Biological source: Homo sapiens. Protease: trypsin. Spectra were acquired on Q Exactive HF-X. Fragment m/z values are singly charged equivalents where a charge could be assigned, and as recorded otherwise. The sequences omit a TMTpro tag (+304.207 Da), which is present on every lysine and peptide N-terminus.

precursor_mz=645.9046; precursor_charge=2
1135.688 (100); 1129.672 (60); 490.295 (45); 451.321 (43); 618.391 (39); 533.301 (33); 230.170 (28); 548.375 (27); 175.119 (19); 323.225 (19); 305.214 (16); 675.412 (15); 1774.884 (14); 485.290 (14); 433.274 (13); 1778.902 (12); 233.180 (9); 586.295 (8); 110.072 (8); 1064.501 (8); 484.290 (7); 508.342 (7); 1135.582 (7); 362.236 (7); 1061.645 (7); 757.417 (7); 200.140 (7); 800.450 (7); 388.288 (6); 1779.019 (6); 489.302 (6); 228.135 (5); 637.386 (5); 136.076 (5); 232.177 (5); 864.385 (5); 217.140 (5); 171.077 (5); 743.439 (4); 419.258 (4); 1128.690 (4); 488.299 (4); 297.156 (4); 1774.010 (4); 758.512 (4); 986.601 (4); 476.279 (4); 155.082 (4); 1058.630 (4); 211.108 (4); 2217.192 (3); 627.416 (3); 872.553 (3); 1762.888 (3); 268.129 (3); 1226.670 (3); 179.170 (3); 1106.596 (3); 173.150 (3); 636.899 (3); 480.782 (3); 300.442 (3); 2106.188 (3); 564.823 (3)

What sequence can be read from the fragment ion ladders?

With m/z 645.9046 and charge 2+, the precursor has a neutral mass of 1289.795 Da.

y series read C-terminus first; origin at water plus a proton (19.018):
y1 451.321: +432.303 = K(+304.21)
y2 548.375: +97.054 = P
y4 758.512: +210.137 = a gap, perhaps L/I + P
y(n) 872.553: +114.041 = possibly N, or G + G
What remains between the final y ion and the whole peptide (MH+)? 418.25 = possibly N, or G + G, after taking off the terminal +304.21

Stepping through the b ions from the N-terminus, beginning from a proton (1.007):
b1 362.236: +361.229 = G with the terminal +304.21
b2 419.258: +57.022 = G
b3 476.279: +57.021 = G
b4 533.301: +57.022 = G
b6 743.439: +210.138 = a gap, perhaps L/I + P
How far from the last b ion to MH+ minus water? 529.35 = a gap, perhaps K(+304.21) + P

Sequence with mass gaps: GGGG<gap 210.138>PK.

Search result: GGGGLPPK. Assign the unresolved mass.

LP accounts for the 210.138 gap (calc. 210.137).
Calculated mass 1289.795 Da; observed 1289.795 Da.

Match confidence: 0.99
Assignments:
- cleaved tag, 305.21
- b1, 362.24
- b2, 419.26
- y1, 451.32
- b3, 476.28
- b4, 533.30
- y2, 548.38
- y3-H2O, 627.42
- precursor-H2O^2, 636.90
- b6, 743.44
- y4, 758.51
- y6, 872.55